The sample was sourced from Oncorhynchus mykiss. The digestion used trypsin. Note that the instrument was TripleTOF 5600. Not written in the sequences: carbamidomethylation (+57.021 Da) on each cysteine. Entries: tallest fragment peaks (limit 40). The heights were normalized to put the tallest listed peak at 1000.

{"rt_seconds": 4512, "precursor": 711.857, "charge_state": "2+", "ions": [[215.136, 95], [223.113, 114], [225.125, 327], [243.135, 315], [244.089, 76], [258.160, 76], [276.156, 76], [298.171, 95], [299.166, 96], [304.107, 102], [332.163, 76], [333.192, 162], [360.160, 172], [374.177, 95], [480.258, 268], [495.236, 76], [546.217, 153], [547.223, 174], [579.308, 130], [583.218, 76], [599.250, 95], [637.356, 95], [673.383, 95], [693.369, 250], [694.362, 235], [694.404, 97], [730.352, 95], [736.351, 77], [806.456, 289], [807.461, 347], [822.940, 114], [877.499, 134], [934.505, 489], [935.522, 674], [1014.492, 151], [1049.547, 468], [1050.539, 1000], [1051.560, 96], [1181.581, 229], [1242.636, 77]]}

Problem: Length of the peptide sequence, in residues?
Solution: 13 residues long.

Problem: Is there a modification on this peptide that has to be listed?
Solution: Yes. What should be reported: acetylation on the N-terminus.

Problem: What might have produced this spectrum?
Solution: (ac)-SLMDGALNVFGTR (0.99)

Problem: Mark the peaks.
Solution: 215.14 -> a(2); 225.13 -> b(2)-H2O; 243.14 -> b(2); 258.16 -> y(2)-H2O; 333.19 -> y(3); 360.16 -> int LMD; 374.18 -> b(3); 480.26 -> y(4); 546.22 -> b(5); 599.25 -> b(6)-H2O; 693.37 -> y(6); 730.35 -> b(7); 806.46 -> y(7); 877.50 -> y(8); 934.51 -> y(9); 1049.55 -> y(10)

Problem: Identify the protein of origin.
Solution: T-complex protein 1 subunit alpha (tcp1, A0A060Y028), residues 2 to 14.